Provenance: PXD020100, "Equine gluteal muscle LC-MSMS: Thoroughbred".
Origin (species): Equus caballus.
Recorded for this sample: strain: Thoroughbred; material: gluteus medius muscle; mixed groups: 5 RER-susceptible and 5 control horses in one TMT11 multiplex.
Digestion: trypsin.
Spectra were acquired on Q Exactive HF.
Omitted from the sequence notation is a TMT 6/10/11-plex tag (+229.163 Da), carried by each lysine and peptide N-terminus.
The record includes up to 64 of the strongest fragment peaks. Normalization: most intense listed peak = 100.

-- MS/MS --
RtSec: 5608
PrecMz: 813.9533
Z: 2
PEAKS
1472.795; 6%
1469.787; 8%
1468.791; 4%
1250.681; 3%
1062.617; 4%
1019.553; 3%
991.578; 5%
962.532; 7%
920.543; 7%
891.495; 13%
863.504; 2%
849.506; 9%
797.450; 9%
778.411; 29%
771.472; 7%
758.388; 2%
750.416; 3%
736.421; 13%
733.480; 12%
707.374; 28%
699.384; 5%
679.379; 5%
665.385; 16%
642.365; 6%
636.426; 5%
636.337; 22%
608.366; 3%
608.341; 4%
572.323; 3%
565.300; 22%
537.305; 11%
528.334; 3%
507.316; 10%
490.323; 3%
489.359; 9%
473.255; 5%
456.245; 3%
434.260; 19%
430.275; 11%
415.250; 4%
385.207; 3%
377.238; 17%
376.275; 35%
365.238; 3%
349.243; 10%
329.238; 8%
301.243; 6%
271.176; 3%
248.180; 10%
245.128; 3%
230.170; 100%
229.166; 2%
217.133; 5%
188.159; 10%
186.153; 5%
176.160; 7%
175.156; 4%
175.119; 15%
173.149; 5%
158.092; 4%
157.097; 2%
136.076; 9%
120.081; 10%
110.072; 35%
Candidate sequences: {"FGMAAALAGTMK": "99%"}
Mods: only the fixed ones; Formula: C67[13C]8H125N15[15N]2O18S2; Calculated monoisotopic mass: 1625.9039 Da; Precursor error: -7.3 ppm; Bond coverage: 11 of 11; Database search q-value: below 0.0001; Source protein: Very long-chain specific acyl-CoA dehydrogenase, mitochondrial (ACADVL, A0A3Q2H2J1); Protein positions: 342-353; Species: Equus caballus
Assigned peaks:
230.170,intact tag
376.275,y1
778.411,b6
707.374,b5
636.337,b4
565.300,b3
434.260,b2
377.238,b1
665.385,y4
891.495,b7
736.421,y5
537.305,a3
507.316,y2
120.081,imm. F
349.243,a1
849.506,y6
962.532,b8
920.543,y7
991.578,y8
679.379,a5
1062.617,y9
608.341,a4
750.416,a6
1250.681,y11
608.366,y3
1019.553,b9
863.504,a7